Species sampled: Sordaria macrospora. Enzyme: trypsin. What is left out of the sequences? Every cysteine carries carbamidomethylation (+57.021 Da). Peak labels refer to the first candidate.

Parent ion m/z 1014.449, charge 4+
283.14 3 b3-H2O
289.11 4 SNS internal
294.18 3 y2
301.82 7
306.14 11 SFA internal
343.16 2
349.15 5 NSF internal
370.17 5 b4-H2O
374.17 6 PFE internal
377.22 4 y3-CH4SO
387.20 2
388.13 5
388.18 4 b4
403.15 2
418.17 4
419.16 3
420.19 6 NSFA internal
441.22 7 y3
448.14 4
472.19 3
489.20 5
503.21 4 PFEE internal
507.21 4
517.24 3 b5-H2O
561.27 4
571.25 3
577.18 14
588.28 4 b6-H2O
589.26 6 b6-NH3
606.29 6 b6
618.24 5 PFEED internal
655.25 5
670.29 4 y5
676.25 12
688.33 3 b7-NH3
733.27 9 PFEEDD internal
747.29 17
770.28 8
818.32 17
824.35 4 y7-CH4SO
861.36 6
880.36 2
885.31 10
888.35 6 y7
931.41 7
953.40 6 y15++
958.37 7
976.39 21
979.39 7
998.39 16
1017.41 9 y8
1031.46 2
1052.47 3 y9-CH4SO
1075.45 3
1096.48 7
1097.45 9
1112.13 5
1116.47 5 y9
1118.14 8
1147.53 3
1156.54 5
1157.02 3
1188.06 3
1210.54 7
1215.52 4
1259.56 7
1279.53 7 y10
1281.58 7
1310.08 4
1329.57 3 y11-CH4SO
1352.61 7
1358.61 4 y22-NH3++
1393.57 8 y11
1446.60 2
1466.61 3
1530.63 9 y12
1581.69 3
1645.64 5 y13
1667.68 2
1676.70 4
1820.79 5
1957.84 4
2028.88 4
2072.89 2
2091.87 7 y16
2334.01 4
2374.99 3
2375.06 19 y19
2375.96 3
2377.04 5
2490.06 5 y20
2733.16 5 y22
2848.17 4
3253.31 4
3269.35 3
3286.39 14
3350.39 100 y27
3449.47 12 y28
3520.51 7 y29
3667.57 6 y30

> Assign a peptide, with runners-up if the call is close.
VSNSFAVPFEEDDKDPSVWFLDHNYVESMNDM[Oxidation]FK
Reliability: good

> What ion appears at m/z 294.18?
The signal at m/z 294.18 is annotated y2: the last 2 residues (FK), charge 1+.

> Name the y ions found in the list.
y2, y3, y5, y7, y8, y9, y10, y11, y12, y13, y15, y16, y19, y20, y22, y27, y28, y29 and y30.